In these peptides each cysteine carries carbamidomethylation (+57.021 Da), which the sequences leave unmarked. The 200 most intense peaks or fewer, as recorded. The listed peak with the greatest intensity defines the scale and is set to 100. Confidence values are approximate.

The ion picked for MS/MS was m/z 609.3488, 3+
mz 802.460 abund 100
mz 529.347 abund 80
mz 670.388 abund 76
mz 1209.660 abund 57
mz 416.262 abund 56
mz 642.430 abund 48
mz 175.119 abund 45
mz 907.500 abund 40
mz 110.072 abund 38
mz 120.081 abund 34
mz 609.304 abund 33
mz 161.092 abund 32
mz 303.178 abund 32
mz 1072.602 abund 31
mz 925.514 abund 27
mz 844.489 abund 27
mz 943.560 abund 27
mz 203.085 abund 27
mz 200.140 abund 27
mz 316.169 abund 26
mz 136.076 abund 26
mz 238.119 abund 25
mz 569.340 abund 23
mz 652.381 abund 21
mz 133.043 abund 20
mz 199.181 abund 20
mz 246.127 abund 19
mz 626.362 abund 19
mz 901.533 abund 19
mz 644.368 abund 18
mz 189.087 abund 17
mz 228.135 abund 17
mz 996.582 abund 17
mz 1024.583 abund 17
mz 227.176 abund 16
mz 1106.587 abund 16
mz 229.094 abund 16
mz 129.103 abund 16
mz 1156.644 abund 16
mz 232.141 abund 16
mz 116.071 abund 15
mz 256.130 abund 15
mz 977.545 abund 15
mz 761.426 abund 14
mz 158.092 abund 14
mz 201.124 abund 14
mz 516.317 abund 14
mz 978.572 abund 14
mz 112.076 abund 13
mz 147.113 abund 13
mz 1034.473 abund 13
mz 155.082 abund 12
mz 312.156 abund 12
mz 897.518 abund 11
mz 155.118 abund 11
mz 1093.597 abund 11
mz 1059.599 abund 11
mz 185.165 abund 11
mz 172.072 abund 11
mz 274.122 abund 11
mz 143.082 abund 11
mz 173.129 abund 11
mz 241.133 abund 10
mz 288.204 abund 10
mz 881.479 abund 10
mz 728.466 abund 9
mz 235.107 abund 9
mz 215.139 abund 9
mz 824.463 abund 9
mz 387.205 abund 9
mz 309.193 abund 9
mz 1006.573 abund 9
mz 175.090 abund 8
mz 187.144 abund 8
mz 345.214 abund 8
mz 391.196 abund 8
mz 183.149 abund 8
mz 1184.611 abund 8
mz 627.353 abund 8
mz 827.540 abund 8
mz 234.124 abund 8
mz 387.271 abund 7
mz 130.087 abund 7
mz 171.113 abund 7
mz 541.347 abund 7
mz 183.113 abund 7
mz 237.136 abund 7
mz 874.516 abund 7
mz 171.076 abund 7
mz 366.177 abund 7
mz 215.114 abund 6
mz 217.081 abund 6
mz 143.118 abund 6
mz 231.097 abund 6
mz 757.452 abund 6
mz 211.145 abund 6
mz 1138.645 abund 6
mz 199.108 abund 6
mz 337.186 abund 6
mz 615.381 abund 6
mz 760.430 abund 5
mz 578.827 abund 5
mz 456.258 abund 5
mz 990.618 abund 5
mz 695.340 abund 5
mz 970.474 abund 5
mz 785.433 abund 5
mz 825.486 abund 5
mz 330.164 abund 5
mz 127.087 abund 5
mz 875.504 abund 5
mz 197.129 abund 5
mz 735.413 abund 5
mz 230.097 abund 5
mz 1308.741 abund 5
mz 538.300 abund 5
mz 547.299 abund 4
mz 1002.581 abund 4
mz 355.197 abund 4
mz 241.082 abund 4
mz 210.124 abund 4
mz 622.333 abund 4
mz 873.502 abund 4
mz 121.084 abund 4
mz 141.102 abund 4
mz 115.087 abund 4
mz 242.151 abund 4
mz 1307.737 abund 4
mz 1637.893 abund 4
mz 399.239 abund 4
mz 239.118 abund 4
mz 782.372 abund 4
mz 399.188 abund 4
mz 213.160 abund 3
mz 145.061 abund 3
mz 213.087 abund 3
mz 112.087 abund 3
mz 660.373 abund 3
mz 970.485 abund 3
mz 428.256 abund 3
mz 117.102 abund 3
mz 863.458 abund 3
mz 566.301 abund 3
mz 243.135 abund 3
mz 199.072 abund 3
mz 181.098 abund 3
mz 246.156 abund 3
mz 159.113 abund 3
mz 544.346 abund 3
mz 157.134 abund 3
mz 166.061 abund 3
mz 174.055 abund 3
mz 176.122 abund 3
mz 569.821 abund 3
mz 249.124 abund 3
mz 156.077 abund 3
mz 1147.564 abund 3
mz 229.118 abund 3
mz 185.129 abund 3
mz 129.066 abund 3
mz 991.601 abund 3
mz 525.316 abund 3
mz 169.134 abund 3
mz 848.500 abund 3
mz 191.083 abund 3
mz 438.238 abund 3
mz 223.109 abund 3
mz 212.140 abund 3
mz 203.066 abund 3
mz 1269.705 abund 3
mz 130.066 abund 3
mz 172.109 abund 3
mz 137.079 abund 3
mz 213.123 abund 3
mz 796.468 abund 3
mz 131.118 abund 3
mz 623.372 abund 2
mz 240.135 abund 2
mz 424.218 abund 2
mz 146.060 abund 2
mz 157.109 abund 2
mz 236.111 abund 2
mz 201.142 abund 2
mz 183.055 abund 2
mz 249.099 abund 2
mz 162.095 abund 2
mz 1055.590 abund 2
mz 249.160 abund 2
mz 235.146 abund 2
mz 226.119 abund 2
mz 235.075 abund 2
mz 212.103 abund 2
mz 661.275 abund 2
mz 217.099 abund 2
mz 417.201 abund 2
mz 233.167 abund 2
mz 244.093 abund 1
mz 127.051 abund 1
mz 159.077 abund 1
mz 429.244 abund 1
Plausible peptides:
  TRPTLTPGTVCILLAGR (0.99)
PTMs: only the fixed ones | Calculated monoisotopic mass: 1825.0244 Da | Precursor mass error: +0.1 ppm | Share of listed intensity explained: 39% | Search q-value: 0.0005 | Residues the ladder does not order: T1-T4
Peak labels: 802.460: y7; 529.347: y5; 670.388: b6; 416.262: y4; 642.430: y6; 175.119: y1; 907.500: b9-H2O; 303.178: y3; 925.514: b9; 238.119: internal TPG-H2O; 569.340: b5; 652.381: b6-H2O; 133.043: immonium C(cam); 901.533: y8; 996.582: a10; 1024.583: b10; 1156.644: y11; 232.141: y2; 256.130: internal TPG; 158.092: y1-NH3; 897.518: a9; 1059.599: y10; 241.133: b2-NH3; 824.463: b8; 387.205: internal CIL; 1006.573: b10-H2O; 1184.611: b11; 541.347: a5; 215.114: y2-NH3; 1138.645: y11-H2O; 578.827: y11 2+; 456.258: b4; 785.433: y7-NH3; 1002.581: y9; 355.197: internal PGTV; 242.151: internal LAG; 399.239: y4-NH3; 112.087: immonium R-NH3; 176.122: y1 M+1; 569.821: y11-H2O 2+; 796.468: a8; 157.109: y1-H2O

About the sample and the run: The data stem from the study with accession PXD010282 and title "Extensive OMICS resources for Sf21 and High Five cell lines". Organisms in this study: Spodoptera frugiperda and Trichoplusia ni. The sample was digested using trypsin. Multiply charged fragments may be listed at their singly charged m/z, since the data were charge-deconvoluted.